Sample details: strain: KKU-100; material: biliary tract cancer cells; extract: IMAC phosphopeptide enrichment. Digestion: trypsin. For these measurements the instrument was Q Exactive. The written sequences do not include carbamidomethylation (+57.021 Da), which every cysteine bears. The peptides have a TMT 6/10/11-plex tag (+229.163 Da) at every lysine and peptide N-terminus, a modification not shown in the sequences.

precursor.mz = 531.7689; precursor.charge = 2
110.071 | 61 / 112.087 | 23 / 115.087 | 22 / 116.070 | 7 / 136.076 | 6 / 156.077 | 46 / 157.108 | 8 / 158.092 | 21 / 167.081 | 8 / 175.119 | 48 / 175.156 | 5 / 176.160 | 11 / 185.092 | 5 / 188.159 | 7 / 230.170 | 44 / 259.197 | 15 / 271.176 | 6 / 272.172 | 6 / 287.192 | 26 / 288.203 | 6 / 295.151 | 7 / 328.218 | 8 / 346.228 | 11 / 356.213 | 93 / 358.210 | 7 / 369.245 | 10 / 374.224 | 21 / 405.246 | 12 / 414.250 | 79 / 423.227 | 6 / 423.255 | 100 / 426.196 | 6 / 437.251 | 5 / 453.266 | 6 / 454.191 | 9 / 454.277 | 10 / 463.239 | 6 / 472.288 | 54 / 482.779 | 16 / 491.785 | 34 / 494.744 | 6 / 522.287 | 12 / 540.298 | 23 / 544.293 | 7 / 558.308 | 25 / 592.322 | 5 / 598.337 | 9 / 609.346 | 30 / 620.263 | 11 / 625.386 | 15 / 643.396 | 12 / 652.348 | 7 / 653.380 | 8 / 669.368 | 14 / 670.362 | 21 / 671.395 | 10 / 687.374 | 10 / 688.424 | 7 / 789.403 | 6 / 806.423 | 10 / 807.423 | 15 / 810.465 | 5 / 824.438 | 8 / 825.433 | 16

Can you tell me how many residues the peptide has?
Residues: 7.

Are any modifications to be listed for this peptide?
Yes, modified as follows: phosphorylation on S2.

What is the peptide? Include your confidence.
GS(+79.97)PSLRH (prob. 0.99)

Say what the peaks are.
mz,ion
110.071,Imm-H
112.087,Imm-R-NH3
156.077,y1
230.170,intact tag
259.197,a1
287.192,b1
295.151,y2-NH3
356.213,b2-H3PO4
405.246,b6-H3PO4 2+
426.196,a2
453.266,b3-H3PO4
454.191,b2
454.277,PSLR internal
482.779,prec-H3PO4 2+
540.298,b4-H3PO4
592.322,y5-NH3
609.346,y5
620.263,b4-H2O
653.380,b5-H3PO4